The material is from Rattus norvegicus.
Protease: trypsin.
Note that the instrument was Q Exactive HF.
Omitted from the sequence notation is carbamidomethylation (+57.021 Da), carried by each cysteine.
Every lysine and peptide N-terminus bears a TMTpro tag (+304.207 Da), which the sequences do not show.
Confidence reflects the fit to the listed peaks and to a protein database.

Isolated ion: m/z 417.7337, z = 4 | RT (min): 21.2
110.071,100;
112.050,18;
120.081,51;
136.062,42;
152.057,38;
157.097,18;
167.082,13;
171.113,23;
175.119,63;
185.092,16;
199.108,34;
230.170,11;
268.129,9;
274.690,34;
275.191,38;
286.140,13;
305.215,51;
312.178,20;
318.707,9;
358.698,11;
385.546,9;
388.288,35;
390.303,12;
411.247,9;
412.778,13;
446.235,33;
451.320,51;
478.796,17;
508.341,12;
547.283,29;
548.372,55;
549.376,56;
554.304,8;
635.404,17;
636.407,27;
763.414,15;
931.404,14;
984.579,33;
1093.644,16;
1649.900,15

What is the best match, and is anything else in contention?
KSCHTGVDR
Probability: 99%

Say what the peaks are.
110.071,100 Imm-H;
112.050,18 ?;
120.081,51 ?;
136.062,42 ?;
152.057,38 ?;
157.097,18 ?;
167.082,13 ?;
171.113,23 ?;
175.119,63 y1;
185.092,16 ?;
199.108,34 ?;
230.170,11 ?;
268.129,9 ?;
274.690,34 ?;
275.191,38 ?;
286.140,13 ?;
305.215,51 whole tag;
312.178,20 ?;
318.707,9 ?;
358.698,11 ?;
385.546,9 ?;
388.288,35 ?;
390.303,12 ?;
411.247,9 ?;
412.778,13 b2^2+;
446.235,33 y4;
451.320,51 ?;
478.796,17 ?;
508.341,12 ?;
547.283,29 y5;
548.372,55 ?;
549.376,56 ?;
554.304,8 ?;
635.404,17 ?;
636.407,27 ?;
763.414,15 ?;
931.404,14 y8;
984.579,33 b3;
1093.644,16 ?;
1649.900,15 ?

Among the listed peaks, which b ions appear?
b2 and b3.